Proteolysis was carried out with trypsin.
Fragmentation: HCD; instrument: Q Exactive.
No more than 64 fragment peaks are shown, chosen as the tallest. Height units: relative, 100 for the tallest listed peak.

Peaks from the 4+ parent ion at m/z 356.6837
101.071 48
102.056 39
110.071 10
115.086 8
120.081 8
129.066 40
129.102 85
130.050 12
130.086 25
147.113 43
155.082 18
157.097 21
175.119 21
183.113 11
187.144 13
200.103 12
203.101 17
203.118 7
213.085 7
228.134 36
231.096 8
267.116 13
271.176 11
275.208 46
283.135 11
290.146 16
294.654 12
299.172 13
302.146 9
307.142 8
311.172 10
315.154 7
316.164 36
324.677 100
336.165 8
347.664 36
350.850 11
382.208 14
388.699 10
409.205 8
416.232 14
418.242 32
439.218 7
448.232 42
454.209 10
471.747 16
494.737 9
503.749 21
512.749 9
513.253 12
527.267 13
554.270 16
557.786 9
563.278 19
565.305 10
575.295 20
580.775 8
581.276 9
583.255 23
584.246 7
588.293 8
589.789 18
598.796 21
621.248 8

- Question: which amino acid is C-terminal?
  Lysine, i.e. K.

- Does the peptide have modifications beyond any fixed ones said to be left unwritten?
  Yes; oxidation on M9.

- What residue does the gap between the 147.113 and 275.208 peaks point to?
  The residue mass of lysine (K) is 128.095, which matches the gap of 128.095.

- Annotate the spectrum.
  int(GA-CO): 101.071
imm E: 102.056
int(GA): 129.066
a2: 129.102
y1-NH3: 130.086
y1: 147.113
b2: 157.097
int(GAA): 200.103
int(TE-CO): 203.101
int(TE-H2O): 213.085
b3: 228.134
int(TE): 231.096
a4: 271.176
y2: 275.208
b4: 299.172
y5-NH3^2+: 324.677
b5-H2O: 382.208
y6-H2O^2+: 388.699
y7-CH4SO^2+: 416.232
y7^2+: 448.232
y8-H2O^2+: 503.749
y8^2+: 512.749
y8^2+ isotope: 513.253
y9-H2O^2+: 554.270
y9^2+: 563.278
y10-H2O^2+: 589.789
y10^2+: 598.796

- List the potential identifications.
  VGAATETEM(ox)KDKK (high, 99%)

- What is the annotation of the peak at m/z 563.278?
  That peak, m/z 563.278, is y9^2+: the last 9 residues (TETEMKDKK), charge 2+.

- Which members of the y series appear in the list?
  y1, y2, y7, y8, y9 and y10.

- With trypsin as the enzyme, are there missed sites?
  2, on the C-terminal side of K10 and K12.